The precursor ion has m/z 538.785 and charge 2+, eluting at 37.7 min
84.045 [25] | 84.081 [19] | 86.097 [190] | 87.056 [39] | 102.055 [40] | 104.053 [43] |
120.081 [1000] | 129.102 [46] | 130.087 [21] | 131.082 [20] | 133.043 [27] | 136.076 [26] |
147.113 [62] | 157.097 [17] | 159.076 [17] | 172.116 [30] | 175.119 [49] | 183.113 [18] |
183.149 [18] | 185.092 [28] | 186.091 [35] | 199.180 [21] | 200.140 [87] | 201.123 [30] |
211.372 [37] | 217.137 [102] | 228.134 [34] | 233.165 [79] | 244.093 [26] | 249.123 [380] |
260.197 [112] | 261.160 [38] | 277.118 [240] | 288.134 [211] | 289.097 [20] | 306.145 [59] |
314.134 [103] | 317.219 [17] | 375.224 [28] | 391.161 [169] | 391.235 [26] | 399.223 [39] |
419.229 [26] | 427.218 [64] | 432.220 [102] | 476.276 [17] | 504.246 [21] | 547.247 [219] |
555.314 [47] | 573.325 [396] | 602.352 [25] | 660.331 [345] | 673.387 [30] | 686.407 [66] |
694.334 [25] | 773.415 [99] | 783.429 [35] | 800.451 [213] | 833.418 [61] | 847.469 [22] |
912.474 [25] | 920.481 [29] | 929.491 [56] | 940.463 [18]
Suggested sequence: FENLPTDLK - 99%
Protein: Sll0614 protein (sll0614, Q79F24) | Organism: Synechocystis sp. | Neutral mass: 1075.555 Da | Residues the ladder does not order: none
Identified fragments: 84.045 immonium E-H2O, 84.081 immonium K-NH3, 86.097 immonium L/I, 87.056 immonium N, 102.055 immonium E, 120.081 immonium F, 129.102 y1-H2O, 130.087 y1-NH3, 147.113 y1, 200.140 internal NL-CO, 228.134 internal NL, 244.093 internal EN, 249.123 a2, 260.197 y2, 277.118 b2, 314.134 internal PTD, 375.224 y3, 391.161 b3, 427.218 internal LPTD, 476.276 y4, 504.246 b4, 555.314 y5-H2O, 573.325 y5, 686.407 y6, 783.429 y7-NH3, 800.451 y7, 912.474 y8-NH3, 929.491 y8

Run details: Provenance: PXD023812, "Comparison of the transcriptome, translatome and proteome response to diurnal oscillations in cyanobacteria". Sample: Synechocystis sp. PCC 6803 substr. GT-I. Sample conditions: strain: PCC 6803 substrain GT-I; material: cells; medium: BG-11; setting: turbidostat photobioreactor, artificial day-night light regime, 7% CO2. The sample was digested using trypsin. Tandem mass spectra were obtained on Q Exactive HF by means of HCD fragmentation.